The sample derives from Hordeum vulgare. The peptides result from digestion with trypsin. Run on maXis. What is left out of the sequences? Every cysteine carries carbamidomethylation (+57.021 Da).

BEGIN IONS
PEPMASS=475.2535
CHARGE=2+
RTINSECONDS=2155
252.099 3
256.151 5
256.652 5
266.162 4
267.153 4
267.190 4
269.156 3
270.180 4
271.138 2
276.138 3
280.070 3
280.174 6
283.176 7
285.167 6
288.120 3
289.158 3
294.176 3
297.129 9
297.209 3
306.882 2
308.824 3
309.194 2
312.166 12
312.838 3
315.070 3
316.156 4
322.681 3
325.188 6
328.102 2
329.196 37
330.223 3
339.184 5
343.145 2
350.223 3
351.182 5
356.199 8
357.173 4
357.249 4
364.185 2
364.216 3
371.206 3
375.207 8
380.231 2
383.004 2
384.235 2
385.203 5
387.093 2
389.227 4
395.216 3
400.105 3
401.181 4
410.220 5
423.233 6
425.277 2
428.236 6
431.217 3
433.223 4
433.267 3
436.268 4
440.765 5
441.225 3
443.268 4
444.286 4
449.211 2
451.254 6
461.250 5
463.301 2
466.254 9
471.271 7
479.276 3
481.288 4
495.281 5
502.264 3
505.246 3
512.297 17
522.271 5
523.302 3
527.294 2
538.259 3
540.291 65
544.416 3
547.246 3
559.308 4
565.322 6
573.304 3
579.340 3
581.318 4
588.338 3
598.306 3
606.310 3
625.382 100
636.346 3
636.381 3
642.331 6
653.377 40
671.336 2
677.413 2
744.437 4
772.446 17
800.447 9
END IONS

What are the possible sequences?
ATRPNLFM
Assignment confidence: 90%

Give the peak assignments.
297.129 y2, 312.166 b3-NH3, 325.188 int PNL, 329.196 b3, 375.207 int NLF, 431.217 y7-NH3++, 481.288 int RPNL, 512.297 a5, 540.291 b5, 625.382 a6, 636.346 b6-NH3, 653.377 b6, 800.447 b7

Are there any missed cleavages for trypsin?
None were missed.

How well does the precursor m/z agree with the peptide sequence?
m/z (calc) = 475.2498; error = +7.7 ppm.